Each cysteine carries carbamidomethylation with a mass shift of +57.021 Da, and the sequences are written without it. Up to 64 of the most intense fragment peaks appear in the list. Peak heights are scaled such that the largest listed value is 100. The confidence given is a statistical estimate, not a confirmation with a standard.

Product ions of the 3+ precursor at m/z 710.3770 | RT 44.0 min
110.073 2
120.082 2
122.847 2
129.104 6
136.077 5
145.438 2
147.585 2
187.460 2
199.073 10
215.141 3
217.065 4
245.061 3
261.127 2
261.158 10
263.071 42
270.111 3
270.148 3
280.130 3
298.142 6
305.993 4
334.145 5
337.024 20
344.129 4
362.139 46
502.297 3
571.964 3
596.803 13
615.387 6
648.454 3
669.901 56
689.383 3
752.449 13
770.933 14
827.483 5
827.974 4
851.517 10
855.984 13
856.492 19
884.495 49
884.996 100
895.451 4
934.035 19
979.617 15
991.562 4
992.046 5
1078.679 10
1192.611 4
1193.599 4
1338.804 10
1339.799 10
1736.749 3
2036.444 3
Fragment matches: 261.16 (y3); 502.30 (y5); 615.39 (y6); 752.45 (y7); 851.52 (y8); 979.62 (y9); 1078.68 (y10); 1338.80 (y12); 669.90 (y12++); 770.93 (y14++); 827.48 (y15++); 855.98 (y16++); 884.50 (y17++); 934.04 (y18++); 991.56 (y19++); 263.07 (b2); 362.14 (b3); 129.10 (y1-H2O); 199.07 (b2-CH4SO); 245.06 (b2-H2O); 298.14 (b3-CH4SO); 344.13 (b3-H2O); 334.15 (a3); 261.13 (int(PY)); 110.07 (immonium H); 136.08 (immonium Y); 856.49 (y16++ M+1); 885.00 (y17++ M+1); 1339.80 (y12 M+1)
What it could be:
#1 M[+15.9949]DVGGLSDPYVKVHLLQGGK - 0.99
PTMs: oxidation on M1; Elemental formula: C94H153N25O29S; Calculated mass: 2128.0987 Da; Bonds covered: 14 of 19; Species: Homo sapiens; Observed mass: 2128.109 Da; Residues the ladder does not order: S7-D8, P9-Y10, L16-Q17, G18-K20

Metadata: Sample source (organism): Homo sapiens. Protease used: trypsin. Ions fragmented via HCD.